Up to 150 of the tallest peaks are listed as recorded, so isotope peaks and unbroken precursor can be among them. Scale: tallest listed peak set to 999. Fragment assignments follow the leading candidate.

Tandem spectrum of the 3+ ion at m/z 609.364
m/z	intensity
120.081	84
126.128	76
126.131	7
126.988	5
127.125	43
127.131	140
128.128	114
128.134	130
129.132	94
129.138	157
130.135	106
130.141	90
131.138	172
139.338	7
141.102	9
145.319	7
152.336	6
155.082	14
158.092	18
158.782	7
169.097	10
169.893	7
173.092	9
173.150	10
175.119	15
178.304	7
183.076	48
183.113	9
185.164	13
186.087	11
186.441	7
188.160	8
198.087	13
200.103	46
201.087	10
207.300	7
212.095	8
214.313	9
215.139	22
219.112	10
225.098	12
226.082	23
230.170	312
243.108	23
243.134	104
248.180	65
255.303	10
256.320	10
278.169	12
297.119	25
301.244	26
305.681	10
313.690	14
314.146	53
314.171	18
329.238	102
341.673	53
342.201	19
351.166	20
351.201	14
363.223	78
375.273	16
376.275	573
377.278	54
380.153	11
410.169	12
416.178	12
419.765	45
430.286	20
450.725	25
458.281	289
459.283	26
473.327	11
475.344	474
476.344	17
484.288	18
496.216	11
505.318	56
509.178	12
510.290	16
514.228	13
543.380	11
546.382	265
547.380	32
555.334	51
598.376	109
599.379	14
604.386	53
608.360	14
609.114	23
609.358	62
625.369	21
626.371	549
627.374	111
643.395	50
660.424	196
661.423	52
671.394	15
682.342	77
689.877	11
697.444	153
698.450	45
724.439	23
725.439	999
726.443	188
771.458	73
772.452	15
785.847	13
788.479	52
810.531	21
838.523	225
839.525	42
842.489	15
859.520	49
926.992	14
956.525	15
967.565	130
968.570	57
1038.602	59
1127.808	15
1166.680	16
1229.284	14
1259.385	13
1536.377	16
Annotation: 376.275 y(1), 475.344 y(2), 546.382 y(3), 660.424 y(4), 788.479 y(5), 859.520 y(6), 329.238 b(1), 458.281 b(2), 555.334 b(3), 626.371 b(4), 725.439 b(5), 838.523 b(6), 967.565 b(7), 1038.602 b(8), 643.395 y(4)-NH3, 771.458 y(5)-NH3, 842.489 y(6)-NH3, 301.244 a(1), 430.286 a(2), 598.376 a(4), 697.444 a(5), 810.531 a(6), 141.102 PA-CO internal, 158.092 NA-CO internal, 169.097 PA internal, 173.092 EA-CO internal, 183.076 EA-H2O internal, 186.087 NA internal, 200.103 AQ internal, 201.087 EA internal, 215.139 IE-CO internal, 243.108 QN internal, 243.134 IE internal, 314.146 AQN internal, 314.171 IEA internal, 342.201 VIE internal, 510.290 PAVIE internal, 230.170 intact tag, 126.128 reporter ion, 126.131 reporter ion, 127.125 reporter ion, 127.131 reporter ion, 128.128 reporter ion, 128.134 reporter ion, 129.132 reporter ion, 129.138 reporter ion, 130.135 reporter ion, 130.141 reporter ion, 131.138 reporter ion, 377.278 y(1) isotope, 459.283 b(2) isotope, 476.344 y(2) isotope, 547.380 y(3) isotope, 599.379 a(4) isotope, 627.374 b(4) isotope, 661.423 y(4) isotope, 698.450 a(5) isotope, 726.443 b(5) isotope, 839.525 b(6) isotope, 968.570 b(7) isotope
Proposed peptides:
1. [+229.1629]-VEPAVIEAQNAVK[+229.1629] | 99%
Elemental formula: C76[13C]8H142N18[15N]2O24
Share of listed intensity explained: 84%
Bond coverage: 12 of 12
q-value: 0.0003
Protein match: Cytoplasmic dynein 1 heavy chain 1 (DYNC1H1, Q14204)
Precursor neutral mass: 1825.070 Da

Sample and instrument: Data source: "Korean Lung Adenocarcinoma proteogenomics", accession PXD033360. Source species: Homo sapiens. Recorded for this sample: material: lung tissue; clinical group: never-smoker lung adenocarcinoma without EGFR or ALK alteration; extract: tryptic peptides, high-pH reversed-phase fraction, global proteome; fraction: 12. The proteins had been digested by trypsin. The spectra come from Q Exactive, and fragmentation was by HCD.